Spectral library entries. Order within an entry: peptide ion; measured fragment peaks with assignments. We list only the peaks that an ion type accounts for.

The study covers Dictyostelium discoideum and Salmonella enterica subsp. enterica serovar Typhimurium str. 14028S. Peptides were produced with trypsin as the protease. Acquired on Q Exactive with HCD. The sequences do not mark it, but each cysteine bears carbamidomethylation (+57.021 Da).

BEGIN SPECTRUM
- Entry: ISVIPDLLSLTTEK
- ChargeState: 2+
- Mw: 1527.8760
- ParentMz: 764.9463
mass/charge | RelativeIntensity (%) | annotation
----- | ----- | -----
129.1026 | 4 | y1-18
130.0864 | 3 | y1-17
173.1283 | 6 | a2
183.1125 | 11 | b2-18
201.1231 | 17 | b2
213.0866 | 4 | int. PD
282.1803 | 88 | b3-18
300.1910 | 31 | b3
326.1702 | 10 | int. IPD
385.2815 | 6 | a4
413.2726 | 3 | b4
478.2473 | 5 | y4
558.8102 | 10 | y10^2+
678.3623 | 12 | y6
791.4479 | 6 | y7
904.5223 | 4 | y8
1019.5554 | 4 | y9
1116.6105 | 100 | y10
END SPECTRUM
Confidence: 99%

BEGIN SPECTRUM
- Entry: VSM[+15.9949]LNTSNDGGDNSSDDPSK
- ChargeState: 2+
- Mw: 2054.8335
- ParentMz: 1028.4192
mass/charge | RelativeIntensity (%) | annotation
----- | ----- | -----
316.1321 | 16 | b3-18
331.1960 | 100 | y3
334.1426 | 19 | b3
348.1575 | 7 | int. SM[+15.9949]L
446.2253 | 16 | y4
462.2018 | 10 | int. SM[+15.9949]LN
561.2660 | 10 | b5
648.2776 | 13 | y6
735.3124 | 16 | y7
849.3503 | 32 | y8
1078.4249 | 41 | y11
1307.4806 | 32 | y13
1394.5204 | 51 | y14
1495.5668 | 31 | b15
1592.5798 | 16 | y16-17
END SPECTRUM
Confidence: 99%

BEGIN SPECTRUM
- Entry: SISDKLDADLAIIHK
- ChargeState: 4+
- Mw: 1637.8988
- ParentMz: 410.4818
mass/charge | RelativeIntensity (%) | annotation
----- | ----- | -----
110.0713 | 14 | immonium H
129.1021 | 23 | y1-18
130.0860 | 10 | y1-17
147.1123 | 34 | y1
157.1332 | 6 | int. LA-28
173.1280 | 100 | a2
185.1285 | 3 | int. LA
201.1230 | 12 | b2
251.1498 | 13 | int. IH
266.1599 | 15 | y2-18
284.1703 | 22 | y2
291.1913 | 4 | y5^2+
364.2353 | 5 | int. IIH
397.2551 | 15 | y3
435.2711 | 3 | int. AIIH
444.2443 | 4 | int. ISDK
510.3383 | 15 | y4
581.3747 | 21 | y5
694.4559 | 4 | y6
945.4565 | 4 | b9
END SPECTRUM
Confidence: 99%

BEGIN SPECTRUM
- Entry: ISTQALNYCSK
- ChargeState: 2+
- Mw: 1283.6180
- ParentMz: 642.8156
mass/charge | RelativeIntensity (%) | annotation
----- | ----- | -----
101.0710 | 17 | immonium Q
129.1020 | 19 | y1-18
136.0753 | 13 | immonium Y
147.1123 | 13 | y1
171.0757 | 8 | int. ST-18
173.1280 | 35 | a2
183.1113 | 14 | b2-18
189.0863 | 6 | int. ST
201.1227 | 37 | b2
212.1019 | 16 | int. TQ-18
230.1129 | 36 | int. TQ
234.1437 | 18 | y2
283.1395 | 13 | int. TQA-18
284.1610 | 16 | b3-18
299.1334 | 7 | int. STQ-18
301.1493 | 13 | int. TQA
317.1436 | 6 | int. STQ
388.1812 | 13 | int. STQA
394.1735 | 34 | y3
483.2269 | 17 | y8-18^2+
501.2647 | 8 | b5
533.7501 | 16 | y9-18^2+
557.2362 | 37 | y4
654.2492 | 6 | y5-17
671.2790 | 56 | y5
784.3632 | 65 | y6
855.3996 | 100 | y7
966.4319 | 22 | y8-17
983.4572 | 21 | y8
1084.5050 | 20 | y9
1171.5389 | 31 | y10
END SPECTRUM
Confidence: 99%

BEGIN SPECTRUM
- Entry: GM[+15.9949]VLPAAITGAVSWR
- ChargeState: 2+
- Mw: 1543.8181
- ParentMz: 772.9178
mass/charge | RelativeIntensity (%) | annotation
----- | ----- | -----
141.1020 | 3 | int. PA-28
169.0972 | 3 | int. PA
175.1183 | 5 | y1
187.1440 | 3 | int. IT-28
205.0630 | 55 | b2
215.1393 | 3 | int. IT
230.1112 | 4 | int. TGA
240.1326 | 7 | b3-64
276.1358 | 9 | a3
304.1306 | 63 | b3
353.2176 | 4 | b4-64
389.2184 | 7 | a4
417.2155 | 6 | b4
448.2294 | 3 | y3
564.8065 | 7 | y11^2+
675.3560 | 6 | y6
776.3986 | 12 | y7
889.4828 | 7 | y8
960.5219 | 7 | y9
1031.5568 | 5 | y10
1128.6089 | 100 | y11
1241.6885 | 5 | y12
END SPECTRUM
Confidence: 99%